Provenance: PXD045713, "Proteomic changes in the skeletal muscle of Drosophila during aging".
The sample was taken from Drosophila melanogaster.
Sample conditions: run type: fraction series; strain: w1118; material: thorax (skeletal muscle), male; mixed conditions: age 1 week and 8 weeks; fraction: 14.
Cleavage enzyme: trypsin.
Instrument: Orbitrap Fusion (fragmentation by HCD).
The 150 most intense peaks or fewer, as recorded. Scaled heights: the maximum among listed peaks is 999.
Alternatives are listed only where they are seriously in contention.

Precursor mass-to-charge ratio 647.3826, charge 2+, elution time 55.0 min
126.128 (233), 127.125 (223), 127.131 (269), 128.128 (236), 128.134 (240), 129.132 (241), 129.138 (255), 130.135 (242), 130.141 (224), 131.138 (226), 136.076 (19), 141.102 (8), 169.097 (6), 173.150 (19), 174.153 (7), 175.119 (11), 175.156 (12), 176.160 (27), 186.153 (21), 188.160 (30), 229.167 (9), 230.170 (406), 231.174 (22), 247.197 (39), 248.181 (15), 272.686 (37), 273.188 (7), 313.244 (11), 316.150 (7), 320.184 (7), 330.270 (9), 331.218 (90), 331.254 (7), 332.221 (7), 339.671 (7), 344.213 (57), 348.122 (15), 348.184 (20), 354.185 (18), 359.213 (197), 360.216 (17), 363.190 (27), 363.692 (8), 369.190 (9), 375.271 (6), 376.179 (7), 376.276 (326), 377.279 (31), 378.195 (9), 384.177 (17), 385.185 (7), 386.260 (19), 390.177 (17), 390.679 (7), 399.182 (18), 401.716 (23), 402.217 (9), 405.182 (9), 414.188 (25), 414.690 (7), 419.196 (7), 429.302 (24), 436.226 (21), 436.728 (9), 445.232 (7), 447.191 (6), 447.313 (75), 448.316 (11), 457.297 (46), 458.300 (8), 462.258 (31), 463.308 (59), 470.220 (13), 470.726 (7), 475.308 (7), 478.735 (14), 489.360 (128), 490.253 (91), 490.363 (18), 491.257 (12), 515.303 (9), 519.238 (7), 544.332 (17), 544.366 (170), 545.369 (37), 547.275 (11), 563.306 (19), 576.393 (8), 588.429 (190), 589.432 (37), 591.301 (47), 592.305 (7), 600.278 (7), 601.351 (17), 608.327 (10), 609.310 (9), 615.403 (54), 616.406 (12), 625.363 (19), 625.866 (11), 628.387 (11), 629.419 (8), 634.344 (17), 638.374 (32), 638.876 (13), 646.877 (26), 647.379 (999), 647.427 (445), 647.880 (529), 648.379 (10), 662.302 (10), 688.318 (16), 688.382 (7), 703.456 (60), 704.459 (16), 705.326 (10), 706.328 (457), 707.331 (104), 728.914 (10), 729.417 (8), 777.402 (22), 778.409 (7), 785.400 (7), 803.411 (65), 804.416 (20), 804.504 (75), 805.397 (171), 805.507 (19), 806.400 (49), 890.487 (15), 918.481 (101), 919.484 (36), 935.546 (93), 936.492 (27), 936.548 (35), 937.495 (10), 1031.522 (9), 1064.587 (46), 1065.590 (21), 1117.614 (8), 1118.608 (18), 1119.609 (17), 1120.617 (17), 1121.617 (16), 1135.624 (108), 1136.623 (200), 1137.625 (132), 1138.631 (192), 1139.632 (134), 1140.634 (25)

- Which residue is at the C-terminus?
  It is lysine (K).

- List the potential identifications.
  [TMT6plex]-EMTDVLK[TMT6plex], probability 0.90

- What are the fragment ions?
  reporter at 126.13, reporter at 127.13, reporter at 127.13, reporter at 128.13, reporter at 128.13, reporter at 129.13, reporter at 129.14, reporter at 130.14, reporter at 130.14, reporter at 131.14, intact tag at 230.17, intact tag M+1 at 231.17, TDV internal at 316.15, a1 at 331.22, a1 M+1 at 332.22, MTD internal at 348.12, b1 at 359.21, b1 M+1 at 360.22, y1 at 376.28, y1 M+1 at 377.28, MTDV internal at 447.19, a2 at 462.26, y2 at 489.36, b2 at 490.25, y2 M+1 at 490.36, b2 M+1 at 491.26, a3 at 563.31, y3 at 588.43, y3 M+1 at 589.43, b3 at 591.30, b3 M+1 at 592.31, parent-H2O(2+) at 638.37, parent-H2O(2+) M+1 at 638.88, parent(2+) at 647.38, parent(2+) M+1 at 647.88, parent(2+) M+2 at 648.38, b4-H2O at 688.32, y4 at 703.46, y4 M+1 at 704.46, b4 at 706.33, b4 M+1 at 707.33, a5 at 777.40, a5 M+1 at 778.41, y5 at 804.50, b5 at 805.40, y5 M+1 at 805.51, b5 M+1 at 806.40, a6 at 890.49, b6 at 918.48, b6 M+1 at 919.48, y6 at 935.55, y6 M+1 at 936.55

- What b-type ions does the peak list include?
  b1, b2, b3, b4, b5 and b6.